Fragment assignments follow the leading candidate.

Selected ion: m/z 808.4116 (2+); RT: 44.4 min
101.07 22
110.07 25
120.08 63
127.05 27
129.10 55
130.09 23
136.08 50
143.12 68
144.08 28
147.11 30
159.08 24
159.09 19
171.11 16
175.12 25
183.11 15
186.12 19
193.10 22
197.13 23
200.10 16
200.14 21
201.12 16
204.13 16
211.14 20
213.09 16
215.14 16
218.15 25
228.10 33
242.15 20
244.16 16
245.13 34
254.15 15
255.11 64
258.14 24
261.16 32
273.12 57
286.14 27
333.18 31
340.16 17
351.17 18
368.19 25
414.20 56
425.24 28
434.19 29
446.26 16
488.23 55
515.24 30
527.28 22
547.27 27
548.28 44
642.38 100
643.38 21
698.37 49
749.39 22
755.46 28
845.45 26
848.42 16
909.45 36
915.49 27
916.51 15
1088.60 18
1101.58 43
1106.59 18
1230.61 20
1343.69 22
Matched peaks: 147.11 is y1 +K, 218.15 is y2 +A, 333.18 is y3 +D, 446.26 is y4 +I, 642.38 is y6 +PV, 755.46 is y7 +L, 915.49 is y8 +C[Carbamidomethyl], 1101.58 is y9 +W, 1230.61 is y10 +E, 1343.69 is y11 +L, 273.12 is b2 +[Carbamidomethyl]-NT, 515.24 is b4 +LE, 129.10 is y1-H2O, 130.09 is y1-NH3, 200.14 is y2-H2O, 201.12 is y2-NH3, 255.11 is b2-H2O, 368.19 is b3-H2O, 144.08 is a1, 245.13 is a2, 425.24 is PVID internal, 159.09 is immonium W
Candidate: [Carbamidomethyl]-NTLEWC[Carbamidomethyl]LPVIDAK
Confidence: moderate
Alternatives: none found
Precursor neutral mass: 1614.809 Da

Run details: In terms of species, the sample is from Equus caballus. The digestion used trypsin. Run on Q Exactive HF, fragmented with HCD.